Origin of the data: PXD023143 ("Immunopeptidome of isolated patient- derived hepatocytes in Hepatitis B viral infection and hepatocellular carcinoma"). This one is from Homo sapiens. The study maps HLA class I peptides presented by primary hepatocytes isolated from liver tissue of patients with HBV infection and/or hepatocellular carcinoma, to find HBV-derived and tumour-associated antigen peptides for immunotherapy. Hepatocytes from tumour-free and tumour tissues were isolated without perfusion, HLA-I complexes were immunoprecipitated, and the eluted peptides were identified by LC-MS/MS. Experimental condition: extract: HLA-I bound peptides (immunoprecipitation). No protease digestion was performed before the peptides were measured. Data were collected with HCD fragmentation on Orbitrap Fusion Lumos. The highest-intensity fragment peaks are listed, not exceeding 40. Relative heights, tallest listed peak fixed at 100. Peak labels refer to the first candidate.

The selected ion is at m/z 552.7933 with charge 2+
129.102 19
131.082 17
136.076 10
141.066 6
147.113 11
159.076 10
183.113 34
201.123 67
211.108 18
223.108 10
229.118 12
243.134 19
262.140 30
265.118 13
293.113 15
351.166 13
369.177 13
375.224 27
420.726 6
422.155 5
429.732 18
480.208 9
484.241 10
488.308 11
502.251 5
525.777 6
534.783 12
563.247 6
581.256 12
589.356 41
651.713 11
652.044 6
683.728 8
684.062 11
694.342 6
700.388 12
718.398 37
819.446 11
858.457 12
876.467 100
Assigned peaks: [(147.113, "y1 +K"), (262.140, "y2 +D"), (375.224, "y3 +I"), (488.308, "y4 +I"), (589.356, "y5 +T"), (718.398, "y6 +E"), (819.446, "y7 +T"), (876.467, "y8 +G"), (229.118, "b2 +EV"), (129.102, "y1-H2O"), (700.388, "y6-H2O"), (858.457, "y8-H2O"), (429.732, "y8-H2O^2"), (211.108, "b2-H2O"), (369.177, "b4-H2O"), (201.123, "a2"), (131.082, "internal GT-CO"), (141.066, "internal GT-H2O"), (159.076, "internal GT")]
Peptide candidates:
1. EVGTETIIDK 0.99
PTMs: none